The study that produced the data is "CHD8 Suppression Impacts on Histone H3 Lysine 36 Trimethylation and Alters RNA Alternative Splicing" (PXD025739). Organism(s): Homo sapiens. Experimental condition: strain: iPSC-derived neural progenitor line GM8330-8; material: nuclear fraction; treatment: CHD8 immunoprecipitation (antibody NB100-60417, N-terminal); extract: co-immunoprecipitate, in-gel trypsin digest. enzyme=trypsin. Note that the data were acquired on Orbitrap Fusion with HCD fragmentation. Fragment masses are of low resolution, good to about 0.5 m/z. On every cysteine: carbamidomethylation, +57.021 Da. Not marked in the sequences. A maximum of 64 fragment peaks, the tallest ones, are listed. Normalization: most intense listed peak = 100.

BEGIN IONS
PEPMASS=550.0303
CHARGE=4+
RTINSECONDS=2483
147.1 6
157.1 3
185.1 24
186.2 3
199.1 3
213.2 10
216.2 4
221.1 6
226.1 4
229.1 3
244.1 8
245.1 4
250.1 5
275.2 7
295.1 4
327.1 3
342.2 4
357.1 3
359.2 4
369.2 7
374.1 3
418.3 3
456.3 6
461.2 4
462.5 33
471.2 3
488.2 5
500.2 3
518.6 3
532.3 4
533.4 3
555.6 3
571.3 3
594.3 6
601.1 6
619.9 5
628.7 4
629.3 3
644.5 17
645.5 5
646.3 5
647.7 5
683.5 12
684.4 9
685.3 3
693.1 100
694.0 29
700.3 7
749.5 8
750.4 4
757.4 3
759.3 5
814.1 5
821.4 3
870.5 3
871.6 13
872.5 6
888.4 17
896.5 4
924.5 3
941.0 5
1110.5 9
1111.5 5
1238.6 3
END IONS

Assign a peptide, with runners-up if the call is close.
  VLNEDELPSVRPEEEGEKK (prob. 0.99)

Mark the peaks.
y1 147.1
y2 275.2
y4 461.2
y11(2+) 644.5
y12(2+) 693.1
y12(3+) 462.5
y13(2+) 749.5
y14(2+) 814.1
y15(2+) 871.6
b2 213.2
b3 327.1
b4 456.3
b5 571.3
b6 700.3
b16-18(2+) 888.4
a2 185.1

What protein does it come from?
Chromodomain-helicase-DNA-binding protein 8 (CHD8, Q9HCK8), residues 483 to 501.

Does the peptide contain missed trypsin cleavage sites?
1 skipped, after K18.

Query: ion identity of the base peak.
The m/z 693.1 peak is y12(2+), meaning the last 12 residues (PSVRPEEEGEKK), charge 2+.